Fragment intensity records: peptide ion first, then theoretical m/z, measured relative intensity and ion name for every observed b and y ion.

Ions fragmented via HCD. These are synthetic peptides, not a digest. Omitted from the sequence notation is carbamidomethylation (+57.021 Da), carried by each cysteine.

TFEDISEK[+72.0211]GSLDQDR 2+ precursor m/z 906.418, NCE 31
175.119	35	y1
249.123	72	b2
290.146	10	y2
378.166	19	b3
418.204	32	y3
493.193	57	b4
495.746	4	y8^2+
533.231	25	y4
560.267	4	y9^2+
603.784	2	y10^2+
606.277	6	b5
646.315	11	y5
660.326	3	y11^2+
693.309	5	b6
733.348	18	y6
782.360	1	y13^2+
790.369	80	y7
819.362	1	b14^2+
822.352	3	b7
990.485	40	y8
1022.468	1	b8
1079.489	1	b9
1119.528	28	y9
1206.560	100	y10
1279.605	1	b11
1319.644	21	y11
1434.671	20	y12
1563.713	8	y13

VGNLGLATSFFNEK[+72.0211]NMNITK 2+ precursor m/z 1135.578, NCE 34
147.113	15	y1
157.097	20	b2
248.160	35	y2
271.140	100	b3
361.245	12	y3
384.224	16	b4
441.246	16	b5
475.287	28	y4
554.330	9	b6
606.328	32	y5
625.367	7	b7
720.371	53	y6
920.487	46	y7
1049.530	20	y8
1163.573	33	y9
1310.641	51	y10
1457.709	30	y11
1544.741	41	y12
1645.789	50	y13
1716.826	41	y14
1886.932	18	y16

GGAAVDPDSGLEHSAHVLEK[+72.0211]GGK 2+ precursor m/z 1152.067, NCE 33
147.113	4	y1
186.087	50	b3
204.134	5	y2
257.124	78	b4
261.156	35	y3
356.193	12	b5
461.272	61	y4
471.220	11	b6
590.314	25	y5
617.831	6	y11^2+
703.398	37	y6
802.467	17	y7
810.921	21	y15^2+
916.961	100	y17^2+
939.526	25	y8
974.474	10	y18^2+
1010.563	18	y9
1097.595	25	y10
1206.539	8	b13
1234.654	24	y11
1363.696	17	y12
1533.802	8	y14
1620.834	18	y15
1713.819	6	b18
1832.914	31	y17